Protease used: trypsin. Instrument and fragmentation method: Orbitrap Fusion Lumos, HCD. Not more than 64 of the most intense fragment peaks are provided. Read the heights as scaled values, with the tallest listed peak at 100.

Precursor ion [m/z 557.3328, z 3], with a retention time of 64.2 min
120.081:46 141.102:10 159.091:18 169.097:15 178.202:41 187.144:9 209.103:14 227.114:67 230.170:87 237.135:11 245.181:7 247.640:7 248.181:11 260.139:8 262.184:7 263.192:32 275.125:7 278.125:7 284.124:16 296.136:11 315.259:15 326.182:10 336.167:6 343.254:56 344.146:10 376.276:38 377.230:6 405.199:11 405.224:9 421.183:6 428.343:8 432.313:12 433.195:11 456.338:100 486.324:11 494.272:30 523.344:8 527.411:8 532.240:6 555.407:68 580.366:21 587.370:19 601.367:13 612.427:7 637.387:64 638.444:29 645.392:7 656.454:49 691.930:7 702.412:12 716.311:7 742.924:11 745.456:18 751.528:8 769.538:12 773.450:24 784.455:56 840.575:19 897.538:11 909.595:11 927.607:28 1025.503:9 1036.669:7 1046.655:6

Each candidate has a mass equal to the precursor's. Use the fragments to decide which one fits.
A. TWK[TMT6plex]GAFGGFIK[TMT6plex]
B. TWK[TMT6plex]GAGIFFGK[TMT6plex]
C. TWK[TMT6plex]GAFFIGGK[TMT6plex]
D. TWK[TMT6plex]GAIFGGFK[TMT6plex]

Select D (TWK[TMT6plex]GAIFGGFK[TMT6plex]). Counting the matched b and y ions gives 7 for A, 7 for B, 6 for C and 10 for D.

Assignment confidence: almost certain
Assigned peaks:
- 120.081: imm(F)
- 159.091: imm(W)
- 230.170: intact tag
- 260.139: a2
- 376.276: y1
- 486.324: internal K[TMT6plex]GA
- 523.344: y2
- 580.366: y3
- 601.367: internal WK[TMT6plex]G
- 637.387: y4
- 645.392: b3
- 691.930: y9^2
- 702.412: b4
- 745.456: a5
- 773.450: b5
- 784.455: y5
- 897.538: y6